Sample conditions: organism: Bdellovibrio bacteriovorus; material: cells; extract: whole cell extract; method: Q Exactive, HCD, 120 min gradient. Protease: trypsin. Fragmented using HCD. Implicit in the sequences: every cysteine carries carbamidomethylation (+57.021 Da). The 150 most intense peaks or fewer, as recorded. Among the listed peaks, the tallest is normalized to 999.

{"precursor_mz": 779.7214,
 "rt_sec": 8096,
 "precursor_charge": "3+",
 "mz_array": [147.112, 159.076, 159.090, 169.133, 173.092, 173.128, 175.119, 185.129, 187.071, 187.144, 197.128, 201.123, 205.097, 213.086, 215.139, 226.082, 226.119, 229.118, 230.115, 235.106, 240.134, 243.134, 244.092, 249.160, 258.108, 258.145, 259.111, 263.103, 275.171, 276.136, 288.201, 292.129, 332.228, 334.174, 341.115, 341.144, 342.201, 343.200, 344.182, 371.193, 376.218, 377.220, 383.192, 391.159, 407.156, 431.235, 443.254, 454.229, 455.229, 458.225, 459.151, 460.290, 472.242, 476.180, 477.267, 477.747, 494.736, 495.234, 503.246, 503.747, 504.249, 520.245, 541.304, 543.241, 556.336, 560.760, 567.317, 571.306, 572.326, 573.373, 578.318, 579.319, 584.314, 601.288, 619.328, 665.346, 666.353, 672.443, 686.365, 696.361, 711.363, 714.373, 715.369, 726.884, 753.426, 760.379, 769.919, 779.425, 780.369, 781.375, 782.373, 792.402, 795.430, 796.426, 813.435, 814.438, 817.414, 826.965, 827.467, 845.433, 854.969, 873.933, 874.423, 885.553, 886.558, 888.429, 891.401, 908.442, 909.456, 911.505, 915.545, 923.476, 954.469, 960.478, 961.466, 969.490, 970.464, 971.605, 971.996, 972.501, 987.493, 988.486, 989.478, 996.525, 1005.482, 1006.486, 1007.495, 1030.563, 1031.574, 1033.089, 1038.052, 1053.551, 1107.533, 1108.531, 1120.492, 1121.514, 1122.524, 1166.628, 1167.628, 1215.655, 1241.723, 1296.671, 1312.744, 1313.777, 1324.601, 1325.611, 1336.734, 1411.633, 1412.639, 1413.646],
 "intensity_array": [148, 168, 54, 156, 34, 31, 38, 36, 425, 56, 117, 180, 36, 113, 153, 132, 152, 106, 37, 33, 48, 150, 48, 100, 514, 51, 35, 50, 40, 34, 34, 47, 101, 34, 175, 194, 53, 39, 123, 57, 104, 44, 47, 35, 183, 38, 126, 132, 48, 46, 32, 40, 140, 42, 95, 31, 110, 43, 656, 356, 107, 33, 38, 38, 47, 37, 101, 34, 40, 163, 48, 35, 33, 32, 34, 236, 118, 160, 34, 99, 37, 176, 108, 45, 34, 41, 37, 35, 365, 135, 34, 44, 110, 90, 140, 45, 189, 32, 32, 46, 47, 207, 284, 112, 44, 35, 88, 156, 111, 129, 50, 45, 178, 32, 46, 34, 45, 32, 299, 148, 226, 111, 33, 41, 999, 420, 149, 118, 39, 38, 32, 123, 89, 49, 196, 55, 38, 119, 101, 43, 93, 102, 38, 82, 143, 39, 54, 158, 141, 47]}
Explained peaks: 147.112 y1, 275.171 y2, 376.218 y3, 477.267 y4, 578.318 y5, 665.346 y6, 908.442 y8, 1005.482 y9, 503.246 y9^2, 560.760 y10^2, 1324.601 y12, 1411.633 y13, 187.071 b2, 258.108 b3, 371.193 b4, 472.242 b5, 714.373 b7, 813.435 b8, 258.145 y2-NH3, 891.401 y8-NH3, 494.736 y9-NH3^2, 454.229 b5-H2O, 567.317 b6-H2O, 696.361 b7-H2O, 795.430 b8-H2O, 159.076 a2, 230.115 a3, 343.200 a4, 173.128 internal IS-CO, 185.129 internal AL, 187.144 internal LT-CO, 197.128 internal LT-H2O, 201.123 internal IS, 205.097 internal GF, 213.086 internal DP, 215.139 internal LT, 226.119 internal PQ, 229.118 internal EV, 235.106 internal FD-CO, 243.134 internal LE, 244.092 internal QD, 263.103 internal FD, 292.129 internal SGF, 341.144 internal DPQ, 342.201 internal LEV, 344.182 internal TLE, 407.156 internal SGFD, 443.254 internal TLEV, 259.111 b3 iso1, 377.220 y3 iso1, 455.229 b5-H2O iso1, 495.234 y9-NH3^2 iso1, 503.747 y9^2 iso1, 504.249 y9^2 iso2, 579.319 y5 iso1, 666.353 y6 iso1, 796.426 b8-H2O iso1, 814.438 b8 iso1, 1006.486 y9 iso1, 1007.495 y9 iso2, 1325.611 y12 iso1, 1412.639 y13 iso1, 1413.646 y13 iso2
Suggested sequence: DAALTLEVISGFDPQDSTTTQK (99%)
Chemical formula: C100H161N25O39 | Precursor error: +1.7 ppm | Share of listed intensity explained: 57% | Backbone bonds with an ion: 17 of 21 | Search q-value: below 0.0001 | Protein: Glutamyl-tRNA(Gln) amidotransferase subunit A (gatA, Q6MRL7) | Protein positions: 221-242 | Organism: Bdellovibrio bacteriovorus | Measured neutral mass: 2336.142 Da